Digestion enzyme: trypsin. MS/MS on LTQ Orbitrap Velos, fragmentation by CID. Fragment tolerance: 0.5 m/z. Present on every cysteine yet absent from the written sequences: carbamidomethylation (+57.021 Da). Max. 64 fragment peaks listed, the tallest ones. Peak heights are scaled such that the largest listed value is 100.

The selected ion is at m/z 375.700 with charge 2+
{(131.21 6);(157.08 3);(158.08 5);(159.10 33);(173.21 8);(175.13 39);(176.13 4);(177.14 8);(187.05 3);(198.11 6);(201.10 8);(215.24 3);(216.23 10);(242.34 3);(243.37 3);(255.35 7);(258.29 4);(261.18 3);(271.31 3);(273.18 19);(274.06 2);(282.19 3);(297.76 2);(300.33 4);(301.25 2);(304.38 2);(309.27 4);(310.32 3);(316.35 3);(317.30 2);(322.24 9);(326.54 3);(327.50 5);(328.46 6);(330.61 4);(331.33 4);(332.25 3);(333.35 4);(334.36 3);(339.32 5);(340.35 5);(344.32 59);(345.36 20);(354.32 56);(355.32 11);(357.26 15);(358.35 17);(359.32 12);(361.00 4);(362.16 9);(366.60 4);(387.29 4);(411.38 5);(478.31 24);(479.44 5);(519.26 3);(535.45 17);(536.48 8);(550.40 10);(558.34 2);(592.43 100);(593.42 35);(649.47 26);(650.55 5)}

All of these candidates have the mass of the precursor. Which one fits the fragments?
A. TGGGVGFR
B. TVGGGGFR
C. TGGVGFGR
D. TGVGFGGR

The answer is A.

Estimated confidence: 0.99
Assigned peaks:
131.21: a(2)
159.10: b(2)
175.13: y(1)
198.11: b(3)-H2O
216.23: b(3)
273.18: b(4)
322.24: y(2)
354.32: b(5)-H2O
355.32: b(5)-H2O isotope
362.16: y(3)-NH3
478.31: y(4)
479.44: y(4) isotope
535.45: y(5)
536.48: y(5) isotope
558.34: b(7)-H2O
592.43: y(6)
593.42: y(6) isotope
649.47: y(7)
650.55: y(7) isotope